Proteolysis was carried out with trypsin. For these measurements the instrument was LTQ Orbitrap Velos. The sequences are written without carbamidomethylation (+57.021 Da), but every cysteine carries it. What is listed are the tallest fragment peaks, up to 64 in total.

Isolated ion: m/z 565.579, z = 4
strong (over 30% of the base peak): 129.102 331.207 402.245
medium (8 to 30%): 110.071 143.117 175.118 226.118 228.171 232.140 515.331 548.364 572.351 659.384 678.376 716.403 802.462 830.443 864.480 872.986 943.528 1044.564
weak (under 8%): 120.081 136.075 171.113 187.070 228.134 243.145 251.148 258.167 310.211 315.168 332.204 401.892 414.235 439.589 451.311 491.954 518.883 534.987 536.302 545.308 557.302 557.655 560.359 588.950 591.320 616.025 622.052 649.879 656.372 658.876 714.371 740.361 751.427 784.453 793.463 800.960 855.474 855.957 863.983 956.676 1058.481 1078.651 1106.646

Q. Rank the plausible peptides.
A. VKADNKPVLLHTLNGSGLAVGR
Certainty: secure, 98%

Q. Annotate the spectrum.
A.
110.071 → H immonium
143.117 → internal GL-CO
171.113 → internal GL
175.118 → y1
187.070 → internal AD
228.134 → internal LN
228.171 → b2
232.140 → y2
243.145 → internal NK
251.148 → internal LH
258.167 → y5++
310.211 → internal PVL
315.168 → internal KAD
331.207 → y3
402.245 → y4
414.235 → b4
439.589 → b12+++
515.331 → y5
572.351 → y6
591.320 → y12++
616.025 → y18+++
649.879 → b12-H2O++
656.372 → b6
658.876 → b12++
659.384 → y7
716.403 → y8
793.463 → y16-H2O++
800.960 → b15++
802.462 → y16++
830.443 → y9
863.983 → b17-H2O++
864.480 → b17-NH3++
872.986 → b17++
943.528 → y10
1044.564 → y11
1078.651 → b10